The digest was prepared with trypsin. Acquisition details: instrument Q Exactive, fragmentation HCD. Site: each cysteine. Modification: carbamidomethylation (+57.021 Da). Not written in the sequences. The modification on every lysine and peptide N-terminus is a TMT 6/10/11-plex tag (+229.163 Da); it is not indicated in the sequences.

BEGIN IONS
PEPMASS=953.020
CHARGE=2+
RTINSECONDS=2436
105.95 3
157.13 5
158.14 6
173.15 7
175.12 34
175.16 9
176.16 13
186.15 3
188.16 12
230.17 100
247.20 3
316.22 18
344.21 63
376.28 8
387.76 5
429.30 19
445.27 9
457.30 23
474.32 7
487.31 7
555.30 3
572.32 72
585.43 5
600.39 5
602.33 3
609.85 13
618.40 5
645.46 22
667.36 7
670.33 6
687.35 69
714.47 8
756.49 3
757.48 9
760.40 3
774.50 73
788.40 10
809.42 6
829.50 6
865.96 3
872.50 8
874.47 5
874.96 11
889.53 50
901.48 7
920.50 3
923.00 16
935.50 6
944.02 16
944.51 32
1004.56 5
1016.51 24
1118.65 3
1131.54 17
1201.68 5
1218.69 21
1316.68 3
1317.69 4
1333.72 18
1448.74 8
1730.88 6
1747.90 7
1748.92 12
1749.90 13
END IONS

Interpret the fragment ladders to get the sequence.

The precursor, m/z 953.020 with charge state 2+, has neutral mass 1904.025 Da.

y ladder, read from the C-terminal end, beginning with water plus a proton (19.018):
y1 175.12: +156.10 = R
y3 645.46: +470.34 = maybe K(+229.16) + L/I; order not shown
y4 774.50: +129.04 = E
y5 889.53: +115.03 = D
y6 1004.56: +115.03 = D
y8 1218.69: +214.13 = maybe L/I + T; order not shown
y9 1333.72: +115.03 = D
y10 1448.74: +115.02 = D
The whole peptide (MH+) lies 456.29 above the last y ion, matching maybe A + R, or L/I + N, or Q + V, after taking off the terminal +229.16; order not shown

b series from the N-terminal end, starting value H+ (1.007):
b1 344.21: +343.20 = N with the terminal +229.16
b2 457.30: +113.09 = L/I
b3 572.32: +115.02 = D
b4 687.35: +115.03 = D
b5 788.40: +101.05 = T
b6 901.48: +113.08 = L/I
b7 1016.51: +115.03 = D
b8 1131.54: +115.03 = D

Partial sequence: NLDDTLDDE[gap 470.34]R. Each L may be isoleucine.

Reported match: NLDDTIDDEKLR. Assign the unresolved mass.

470.34 Da is K[TMT6plex]L, whose residues add up to 470.342.
The whole peptide comes to 1904.026 Da, against 1904.025 measured.

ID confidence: near certain, 99%
Peak identities: [(175.12, "y1"), (230.17, "intact tag"), (316.22, "a1"), (344.21, "b1"), (429.30, "a2"), (457.30, "b2"), (487.31, "internal EK"), (555.30, "b3-NH3"), (572.32, "b3"), (600.39, "internal EKL"), (602.33, "internal DEK"), (609.85, "y8^2"), (645.46, "y3"), (667.36, "y9^2"), (670.33, "b4-NH3"), (687.35, "b4"), (756.49, "y4-H2O"), (757.48, "y4-NH3"), (774.50, "y4"), (788.40, "b5"), (809.42, "b10^2"), (865.96, "b11^2"), (872.50, "y5-NH3"), (889.53, "y5"), (901.48, "b6"), (944.02, "precursor-H2O^2"), (944.51, "precursor-NH3^2"), (1004.56, "y6"), (1016.51, "b7"), (1131.54, "b8"), (1218.69, "y8"), (1316.68, "y9-NH3"), (1317.69, "y9-NH3 M+1"), (1333.72, "y9"), (1448.74, "y10")]